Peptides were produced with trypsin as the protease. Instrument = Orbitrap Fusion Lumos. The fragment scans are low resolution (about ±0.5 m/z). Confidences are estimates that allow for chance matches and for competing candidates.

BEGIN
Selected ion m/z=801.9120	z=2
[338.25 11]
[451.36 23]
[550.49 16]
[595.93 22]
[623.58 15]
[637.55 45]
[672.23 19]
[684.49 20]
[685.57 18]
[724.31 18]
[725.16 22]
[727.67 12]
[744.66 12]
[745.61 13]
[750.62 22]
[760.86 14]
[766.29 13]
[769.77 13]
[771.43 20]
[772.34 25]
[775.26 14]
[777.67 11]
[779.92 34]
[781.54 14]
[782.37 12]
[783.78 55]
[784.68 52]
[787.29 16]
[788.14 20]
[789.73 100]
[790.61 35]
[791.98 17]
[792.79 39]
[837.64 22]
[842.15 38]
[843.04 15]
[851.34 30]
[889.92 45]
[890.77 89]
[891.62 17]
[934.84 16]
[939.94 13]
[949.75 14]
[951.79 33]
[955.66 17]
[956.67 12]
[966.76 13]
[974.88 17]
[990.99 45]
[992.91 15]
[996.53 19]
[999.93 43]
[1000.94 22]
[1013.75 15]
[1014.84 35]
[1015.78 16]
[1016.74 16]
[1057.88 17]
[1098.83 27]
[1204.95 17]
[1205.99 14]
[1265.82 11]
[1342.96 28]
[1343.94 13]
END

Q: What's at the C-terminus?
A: Arginine (R)

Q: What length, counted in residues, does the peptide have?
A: Peptide length = 13 residues.

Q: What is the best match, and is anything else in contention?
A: IFDEFNSLSVIYR [confident]

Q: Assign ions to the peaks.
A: 338.25 y2; 451.36 y3; 550.49 y4; 637.55 y5; 672.23 y11²⁺; 745.61 y12²⁺; 750.62 y6; 792.79 prec-H2O²⁺; 837.64 y7; 951.79 y8; 966.76 b8; 1098.83 y9; 1265.82 b11; 1342.96 y11; 1343.94 y11 13C

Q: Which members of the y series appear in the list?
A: y2, y3, y4, y5, y6, y7, y8, y9, y11 and y12.

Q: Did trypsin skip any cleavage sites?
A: Zero.

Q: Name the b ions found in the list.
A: b8 and b11.